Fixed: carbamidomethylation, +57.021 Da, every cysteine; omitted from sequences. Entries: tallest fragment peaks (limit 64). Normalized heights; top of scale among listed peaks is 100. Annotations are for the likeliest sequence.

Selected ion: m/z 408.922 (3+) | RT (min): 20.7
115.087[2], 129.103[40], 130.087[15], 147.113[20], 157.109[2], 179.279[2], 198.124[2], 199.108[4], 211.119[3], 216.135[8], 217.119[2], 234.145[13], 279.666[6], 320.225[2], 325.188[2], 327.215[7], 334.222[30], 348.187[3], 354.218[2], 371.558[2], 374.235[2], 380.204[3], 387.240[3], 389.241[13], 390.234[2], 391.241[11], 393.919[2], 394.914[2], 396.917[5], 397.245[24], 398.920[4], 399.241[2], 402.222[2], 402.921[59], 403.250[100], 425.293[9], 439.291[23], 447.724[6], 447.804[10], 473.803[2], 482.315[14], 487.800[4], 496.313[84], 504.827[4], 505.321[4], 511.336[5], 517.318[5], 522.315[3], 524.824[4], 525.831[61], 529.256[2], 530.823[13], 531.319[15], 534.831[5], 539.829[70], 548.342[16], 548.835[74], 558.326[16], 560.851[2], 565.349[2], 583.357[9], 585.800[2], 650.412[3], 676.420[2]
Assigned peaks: 129.103: y1-H2O | 130.087: y1-NH3 | 147.113: y1 | 216.135: y2-H2O | 217.119: y2-NH3 | 234.145: y2 | 279.666: y5++ | 325.188: internal PLN | 327.215: b3 | 334.222: b6++ | 348.187: y3 | 374.235: b7-NH3++ | 402.921: precursor-H2O+++ | 403.250: precursor-NH3+++ | 439.291: b8++ | 487.800: b9-NH3++ | 496.313: b9++ | 511.336: b5 | 530.823: b10-H2O++ | 531.319: b10-NH3++ | 534.831: y10++ | 539.829: b10++ | 558.326: y5 | 650.412: b6-NH3
Top candidate: RGLLARPLNSK
Confidence: high, 99%
Chemical formula: C53H97N19O14
Monoisotopic mass: 1223.7462 Da
Explained intensity: 63%
Bond coverage: 7 of 10

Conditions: Experimental condition: run type: standard. Dissociation method: HCD. Material: synthetic peptides.